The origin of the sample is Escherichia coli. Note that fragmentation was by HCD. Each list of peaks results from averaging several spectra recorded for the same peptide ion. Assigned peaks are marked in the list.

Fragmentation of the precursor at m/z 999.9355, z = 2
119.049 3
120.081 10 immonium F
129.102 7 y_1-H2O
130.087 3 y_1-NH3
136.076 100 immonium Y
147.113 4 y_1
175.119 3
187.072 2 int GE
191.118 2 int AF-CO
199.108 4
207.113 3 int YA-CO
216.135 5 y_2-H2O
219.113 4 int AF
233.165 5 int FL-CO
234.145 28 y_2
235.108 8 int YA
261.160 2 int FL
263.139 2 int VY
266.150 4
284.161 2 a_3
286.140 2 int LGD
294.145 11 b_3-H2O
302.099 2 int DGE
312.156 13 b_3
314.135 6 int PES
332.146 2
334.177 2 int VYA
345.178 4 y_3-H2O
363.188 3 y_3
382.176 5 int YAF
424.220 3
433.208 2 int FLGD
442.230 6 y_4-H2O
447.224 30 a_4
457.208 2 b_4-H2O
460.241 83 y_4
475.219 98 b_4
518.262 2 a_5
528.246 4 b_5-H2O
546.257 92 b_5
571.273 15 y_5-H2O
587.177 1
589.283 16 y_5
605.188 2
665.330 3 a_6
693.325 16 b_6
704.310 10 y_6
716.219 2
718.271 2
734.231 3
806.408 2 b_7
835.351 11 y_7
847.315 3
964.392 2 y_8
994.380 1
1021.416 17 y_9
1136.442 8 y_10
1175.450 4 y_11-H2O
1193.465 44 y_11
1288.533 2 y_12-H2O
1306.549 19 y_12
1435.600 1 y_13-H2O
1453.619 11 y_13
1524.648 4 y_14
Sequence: Q[-17.0265]TVYAFLGDGEMDEPESK [confident]
Mods: cyclisation to pyroglutamate on Q1; Formula: C87H127N19O33S; Cleavages seen: 15 of 17; Organism: Escherichia coli; Order not fixed by the main ion series: Q1-V3